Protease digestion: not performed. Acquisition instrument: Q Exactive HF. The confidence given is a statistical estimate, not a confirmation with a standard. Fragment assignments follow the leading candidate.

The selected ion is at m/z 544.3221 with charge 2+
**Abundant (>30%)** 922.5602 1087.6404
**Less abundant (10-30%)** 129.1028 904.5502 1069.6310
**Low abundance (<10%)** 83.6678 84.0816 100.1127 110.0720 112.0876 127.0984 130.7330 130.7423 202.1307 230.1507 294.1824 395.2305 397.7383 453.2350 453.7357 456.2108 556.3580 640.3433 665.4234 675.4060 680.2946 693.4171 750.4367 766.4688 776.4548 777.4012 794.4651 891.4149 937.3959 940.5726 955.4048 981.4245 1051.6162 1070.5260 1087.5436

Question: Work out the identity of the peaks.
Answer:
84.08,imm. K-NH3
110.07,imm. H
112.09,imm. R-NH3
294.18,y2
395.23,y3
397.74,b7++
556.36,b5
665.42,a6
675.41,b6-H2O
693.42,b6
766.47,a7
776.45,b7-H2O
794.47,b7
904.55,b8-H2O
922.56,b8
1087.64,p

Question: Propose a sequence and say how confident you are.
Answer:
1) GRLTKHTKF: 0.99

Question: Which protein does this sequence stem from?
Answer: Large ribosomal subunit protein eL36 (RPL36, Q9Y3U8), residues 31 to 39.